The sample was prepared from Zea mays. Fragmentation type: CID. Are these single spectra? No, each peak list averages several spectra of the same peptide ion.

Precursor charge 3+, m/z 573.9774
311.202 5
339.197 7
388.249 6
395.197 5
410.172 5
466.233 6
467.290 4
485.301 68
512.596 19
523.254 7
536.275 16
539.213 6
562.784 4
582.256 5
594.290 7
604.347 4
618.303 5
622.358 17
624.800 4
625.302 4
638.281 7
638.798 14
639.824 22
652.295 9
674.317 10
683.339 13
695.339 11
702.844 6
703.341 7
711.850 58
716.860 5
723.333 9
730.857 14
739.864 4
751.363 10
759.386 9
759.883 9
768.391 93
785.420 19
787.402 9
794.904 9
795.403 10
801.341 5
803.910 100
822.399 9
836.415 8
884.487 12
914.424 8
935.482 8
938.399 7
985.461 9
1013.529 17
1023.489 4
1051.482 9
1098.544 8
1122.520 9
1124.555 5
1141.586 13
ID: IALGSHQEVYHPGALK
P(correct): 99%
PTMs: none
Intensity explained: 77%
Source protein: Aquaporin TIP1-1 (TIP1-1, O64964)
Taxon: Zea mays
Order not shown by the fragments: none
Fragment ions:
388.249 → y_4
485.301 → y_5
622.358 → y_6
785.420 → y_7
884.487 → y_8
1013.529 → y_9
1141.586 → y_10
639.824 → y_11++
683.339 → y_12++
711.850 → y_13++
768.391 → y_14++
512.596 → y_14+++
803.910 → y_15++
536.275 → y_15+++
836.415 → b_8
935.482 → b_9
1098.544 → b_10
618.303 → b_11++
695.339 → b_13++
730.857 → b_14++
787.402 → b_15++
1124.555 → y_10-NH3
562.784 → y_10-NH3++
702.844 → y_13-H2O++
703.341 → y_13-NH3++
759.386 → y_14-H2O++
759.883 → y_14-NH3++
794.904 → y_15-H2O++
795.403 → y_15-NH3++
339.197 → internal-PGAL
395.197 → internal-LGSH
410.172 → internal-GSHQ